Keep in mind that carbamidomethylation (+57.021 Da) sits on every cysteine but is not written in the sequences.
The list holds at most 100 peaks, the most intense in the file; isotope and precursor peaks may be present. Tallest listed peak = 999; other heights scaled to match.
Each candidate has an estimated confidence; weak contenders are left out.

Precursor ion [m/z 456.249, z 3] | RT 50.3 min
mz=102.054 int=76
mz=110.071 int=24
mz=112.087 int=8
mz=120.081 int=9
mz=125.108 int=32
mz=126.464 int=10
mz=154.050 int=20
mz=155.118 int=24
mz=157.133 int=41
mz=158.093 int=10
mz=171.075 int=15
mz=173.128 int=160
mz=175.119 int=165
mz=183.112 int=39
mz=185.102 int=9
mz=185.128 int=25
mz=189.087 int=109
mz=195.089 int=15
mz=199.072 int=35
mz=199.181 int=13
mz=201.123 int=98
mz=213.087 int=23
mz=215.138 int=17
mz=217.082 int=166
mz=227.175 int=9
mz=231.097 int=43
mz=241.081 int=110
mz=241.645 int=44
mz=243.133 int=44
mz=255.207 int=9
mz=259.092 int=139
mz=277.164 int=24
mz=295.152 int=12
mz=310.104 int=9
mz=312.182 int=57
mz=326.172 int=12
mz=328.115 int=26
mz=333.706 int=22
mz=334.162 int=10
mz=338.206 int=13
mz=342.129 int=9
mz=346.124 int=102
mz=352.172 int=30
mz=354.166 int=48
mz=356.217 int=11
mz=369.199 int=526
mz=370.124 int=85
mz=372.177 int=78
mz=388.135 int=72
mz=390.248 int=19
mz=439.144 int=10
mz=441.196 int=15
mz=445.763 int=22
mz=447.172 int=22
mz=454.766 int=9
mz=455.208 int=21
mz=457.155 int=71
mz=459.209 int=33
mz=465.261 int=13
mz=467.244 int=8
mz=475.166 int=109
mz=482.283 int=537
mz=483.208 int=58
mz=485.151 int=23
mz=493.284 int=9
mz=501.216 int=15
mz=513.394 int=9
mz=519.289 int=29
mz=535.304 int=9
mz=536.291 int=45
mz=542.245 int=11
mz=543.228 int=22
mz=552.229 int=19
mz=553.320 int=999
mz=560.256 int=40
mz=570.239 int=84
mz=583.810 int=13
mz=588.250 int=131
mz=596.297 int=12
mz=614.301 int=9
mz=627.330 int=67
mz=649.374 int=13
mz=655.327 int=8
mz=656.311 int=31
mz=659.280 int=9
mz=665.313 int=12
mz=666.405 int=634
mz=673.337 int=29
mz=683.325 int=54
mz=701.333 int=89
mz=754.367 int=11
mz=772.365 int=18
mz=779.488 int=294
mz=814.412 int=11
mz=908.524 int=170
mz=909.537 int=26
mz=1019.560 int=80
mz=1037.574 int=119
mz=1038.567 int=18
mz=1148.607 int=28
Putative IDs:
1) LSEEELLALGHR	99%
Mods: none
Molecular formula: C59H99N17O20
Theoretical neutral mass: 1365.7252 Da
Intensity explained: 90%
Cleavages seen: 10 of 11
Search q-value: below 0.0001
Protein: SET domain-containing protein (SMACR_05080, A0A8S8ZRL8)
Location: 213-224
Taxon: Sordaria macrospora
Neutral mass: 1365.725 Da
Assigned peaks: 175.119: y1 | 369.199: y3 | 185.102: y3++ | 482.283: y4 | 241.645: y4++ | 553.320: y5 | 277.164: y5++ | 666.405: y6 | 333.706: y6++ | 779.488: y7 | 390.248: y7++ | 908.524: y8 | 1037.574: y9 | 519.289: y9++ | 583.810: y10++ | 627.330: y11++ | 201.123: b2 | 459.209: b4 | 588.250: b5 | 701.333: b6 | 814.412: b7 | 158.093: y1-NH3 | 295.152: y2-NH3 | 352.172: y3-NH3 | 465.261: y4-NH3 | 536.291: y5-NH3 | 649.374: y6-NH3 | 445.763: y8-H2O++ | 1019.560: y9-H2O | 1148.607: y10-H2O | 183.112: b2-H2O | 441.196: b4-H2O | 570.239: b5-H2O | 683.325: b6-H2O | 173.128: a2 | 560.256: a5 | 673.337: a6 | 157.133: internal LA-CO | 185.128: internal LA | 189.087: internal SE-CO | 195.089: internal GH | 199.072: internal SE-H2O | 199.181: internal LL-CO | 215.138: internal EL-CO | 217.082: internal SE | 227.175: internal LL | 231.097: internal EE-CO | 241.081: internal EE-H2O | 243.133: internal EL | 259.092: internal EE | 328.115: internal SEE-H2O | 338.206: internal ELL-H2O | 346.124: internal SEE | 354.166: internal EEL-H2O | 356.217: internal ELL | 370.124: internal EEE-H2O | 372.177: internal EEL | 388.135: internal EEE | 475.166: internal SEEE | 501.216: internal EEEL | 102.054: Imm-E | 110.071: Imm-H | 112.087: Imm-R-NH3

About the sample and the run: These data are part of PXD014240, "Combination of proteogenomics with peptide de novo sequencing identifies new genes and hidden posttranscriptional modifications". The sample originates from Sordaria macrospora. Mycelium ground in liquid nitrogen, buffer extraction, ethanol precipitation, trypsin or GluC digestion; fractionated peptides on Ultimate 3000 nanoLC with Q Exactive HF, or unfractionated on Orbitrap Fusion Lumos for label-free quantification and PRM; PEAKS searches. Recorded for this sample: strain: R19027 (wild type); genotype: wild type; genome: PRJNA391581; material: mycelium; time: 7 days; medium: BMM liquid medium; method: trypsin digestion, pH 8. Peptides were produced with trypsin as the protease.